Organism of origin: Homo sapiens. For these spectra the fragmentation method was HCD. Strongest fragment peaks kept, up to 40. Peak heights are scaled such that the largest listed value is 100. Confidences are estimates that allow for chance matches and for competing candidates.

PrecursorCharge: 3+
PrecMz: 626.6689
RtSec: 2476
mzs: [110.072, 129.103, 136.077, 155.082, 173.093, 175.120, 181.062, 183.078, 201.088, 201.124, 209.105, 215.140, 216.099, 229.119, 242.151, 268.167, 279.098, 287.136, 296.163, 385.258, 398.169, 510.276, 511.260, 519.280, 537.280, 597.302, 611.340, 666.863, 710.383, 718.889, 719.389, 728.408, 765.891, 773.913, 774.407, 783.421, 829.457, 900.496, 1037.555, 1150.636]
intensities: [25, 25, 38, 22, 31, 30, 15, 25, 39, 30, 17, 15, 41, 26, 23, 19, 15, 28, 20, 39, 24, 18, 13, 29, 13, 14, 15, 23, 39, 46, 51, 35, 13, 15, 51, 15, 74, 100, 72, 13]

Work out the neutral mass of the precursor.
With 1.00728 as the proton mass, (m/z − 1.00728) × 3 = 1876.985 Da.

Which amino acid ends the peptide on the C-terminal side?
R, arginine.

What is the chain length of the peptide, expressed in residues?
17 residues in total.

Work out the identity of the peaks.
{"immonium H": 110.072, "a2+": 173.093, "y1+": 175.120, "b2-H2O+": 183.078, "b2+": 201.088, "int HA": 209.105, "int QS": 216.099, "int LQ": 242.151, "int SQA": 287.136, "b3-H2O+": 296.163, "y3+": 385.258, "y9-H2O++": 510.276, "y9++": 519.280, "y11++": 611.340, "y12-NH3++": 666.863, "y13++": 718.889, "y13++ 13C": 719.389, "y6+": 728.408, "y14-H2O++": 773.913, "y14-NH3++": 774.407, "y7+": 829.457, "y8+": 900.496, "y9+": 1037.555, "y10+": 1150.636}

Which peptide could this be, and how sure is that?
EALQSQALHATSQQPLR, 99%

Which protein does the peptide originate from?
Septin-8 (SEPTIN8, Q92599), residues 406 to 422.

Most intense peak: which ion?
m/z 900.496 is y8+: the last 8 residues (ATSQQPLR), charge 1+.

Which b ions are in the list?
b2.